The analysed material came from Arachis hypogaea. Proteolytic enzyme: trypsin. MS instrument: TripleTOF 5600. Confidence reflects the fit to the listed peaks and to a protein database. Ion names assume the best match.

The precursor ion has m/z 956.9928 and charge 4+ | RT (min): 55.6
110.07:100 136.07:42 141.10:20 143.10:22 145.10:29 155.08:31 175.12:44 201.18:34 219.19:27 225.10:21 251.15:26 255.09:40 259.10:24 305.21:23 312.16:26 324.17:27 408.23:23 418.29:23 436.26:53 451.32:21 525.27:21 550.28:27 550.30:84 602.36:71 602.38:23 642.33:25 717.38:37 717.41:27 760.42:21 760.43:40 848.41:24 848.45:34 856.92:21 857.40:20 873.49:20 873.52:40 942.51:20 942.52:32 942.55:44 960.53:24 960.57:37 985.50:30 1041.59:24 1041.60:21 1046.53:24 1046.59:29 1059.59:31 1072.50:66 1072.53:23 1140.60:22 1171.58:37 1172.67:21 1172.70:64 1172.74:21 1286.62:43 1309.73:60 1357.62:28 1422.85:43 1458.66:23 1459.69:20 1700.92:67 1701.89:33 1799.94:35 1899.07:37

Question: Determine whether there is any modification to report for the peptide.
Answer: Yes, the peptide is modified: an iTRAQ 8-plex tag on the N-terminus.

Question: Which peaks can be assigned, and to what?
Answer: 175.12 is y1; 602.36 is y6; 717.38 is y7; 848.45 is y8; 985.50 is y9; 1072.53 is y10; 1171.58 is y11; 1286.62 is y12; 436.26 is b1; 550.30 is b2; 760.43 is b4; 873.52 is b5; 960.53 is b6; 1172.70 is b8; 1309.73 is b9; 1422.85 is b10; 1700.92 is b12; 1899.07 is b14; 942.55 is b6-H2O; 1041.60 is b7-H2O; 155.08 is internal PG; 225.10 is internal SH; 251.15 is internal LH; 110.07 is Imm-H; 136.07 is Imm-Y; 305.21 is tag ion

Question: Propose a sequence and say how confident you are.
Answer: [iTRAQ8plex]-MNPLISVLHLYDVVNTPGVTADVSHMDTGAVVR
P(correct): 0.99

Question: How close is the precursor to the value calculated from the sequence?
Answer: By calculation the m/z is 957.0050, which means an error of -12.7 ppm.